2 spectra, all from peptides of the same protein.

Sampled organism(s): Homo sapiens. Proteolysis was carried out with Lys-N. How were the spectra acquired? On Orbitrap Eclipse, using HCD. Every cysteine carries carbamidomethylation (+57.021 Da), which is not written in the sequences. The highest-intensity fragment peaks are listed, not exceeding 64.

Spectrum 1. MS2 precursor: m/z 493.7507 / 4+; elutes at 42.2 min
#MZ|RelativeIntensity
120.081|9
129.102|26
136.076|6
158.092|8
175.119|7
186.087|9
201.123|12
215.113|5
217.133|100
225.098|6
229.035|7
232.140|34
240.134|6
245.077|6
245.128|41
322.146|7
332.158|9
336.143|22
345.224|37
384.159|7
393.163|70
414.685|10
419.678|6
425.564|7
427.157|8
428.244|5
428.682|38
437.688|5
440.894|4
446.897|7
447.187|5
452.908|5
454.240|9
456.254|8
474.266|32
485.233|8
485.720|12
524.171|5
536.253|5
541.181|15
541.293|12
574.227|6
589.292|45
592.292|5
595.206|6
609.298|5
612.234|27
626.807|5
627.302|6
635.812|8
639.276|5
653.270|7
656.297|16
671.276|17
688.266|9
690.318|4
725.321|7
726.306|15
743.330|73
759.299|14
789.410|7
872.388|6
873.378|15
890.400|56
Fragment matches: 175.119 [y1]; 232.140 [y2]; 345.224 [y3]; 474.266 [y4]; 589.292 [y5]; 789.410 [y7]; 690.318 [b6]; 592.292 [b10++]; 635.812 [b11++]; 158.092 [y1-NH3]; 215.113 [y2-NH3]; 456.254 [y4-H2O]; 240.134 [b2-H2O]; 626.807 [b11-H2O++]; 447.187 [int. EVAM(ox)]
ID: KEVAM(ox)DDHKLSLDELGR
Estimated confidence: almost certain
Close rivals: nothing close

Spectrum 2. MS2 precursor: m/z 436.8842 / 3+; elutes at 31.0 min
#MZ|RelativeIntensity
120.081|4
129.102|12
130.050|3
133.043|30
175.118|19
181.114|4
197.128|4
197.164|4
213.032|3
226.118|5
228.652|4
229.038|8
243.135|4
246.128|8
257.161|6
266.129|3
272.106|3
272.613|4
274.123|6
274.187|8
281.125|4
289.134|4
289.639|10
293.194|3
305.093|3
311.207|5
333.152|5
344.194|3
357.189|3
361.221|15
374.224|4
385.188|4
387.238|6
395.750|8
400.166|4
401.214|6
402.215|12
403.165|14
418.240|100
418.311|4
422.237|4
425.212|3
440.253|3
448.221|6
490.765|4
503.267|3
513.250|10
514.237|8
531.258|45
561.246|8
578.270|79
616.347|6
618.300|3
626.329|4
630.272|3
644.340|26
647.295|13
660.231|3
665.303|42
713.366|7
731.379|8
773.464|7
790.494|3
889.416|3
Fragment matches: 175.118 [y1]; 274.187 [y2]; 361.221 [y3]; 181.114 [y3++]; 418.240 [y4]; 578.270 [y5]; 289.639 [y5++]; 665.303 [y6]; 333.152 [y6++]; 289.134 [b2]; 402.215 [b3]; 531.258 [b4]; 266.129 [b4++]; 644.340 [b5]; 731.379 [b6]; 257.161 [y2-NH3]; 344.194 [y3-NH3]; 401.214 [y4-NH3]; 561.246 [y5-NH3]; 281.125 [y5-NH3++]; 647.295 [y6-H2O]; 889.416 [y8-H2O]; 272.106 [b2-NH3]; 385.188 [b3-NH3]; 513.250 [b4-H2O]; 514.237 [b4-NH3]; 626.329 [b5-H2O]; 713.366 [b6-H2O]; 357.189 [b6-H2O++]; 374.224 [a3]; 503.267 [a4]; 616.347 [a5]; 243.135 [int. IE]; 246.128 [int. CI-CO]; 274.123 [int. CI]; 305.093 [int. SCG]; 403.165 [int. CIE]; 133.043 [C(cam) immonium]
ID: KCIELSCGSVR
Estimated confidence: almost certain
Close rivals: nothing close

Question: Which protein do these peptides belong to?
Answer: Sodium/potassium-transporting ATPase subunit alpha-2 (ATP1A2, P50993).

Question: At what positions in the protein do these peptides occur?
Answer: KEVAMDDHKLSLDELGR (35-51), KCIELSCGSVR (456-466).

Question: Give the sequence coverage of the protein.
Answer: 3% coverage, from 28 of 1020 residues.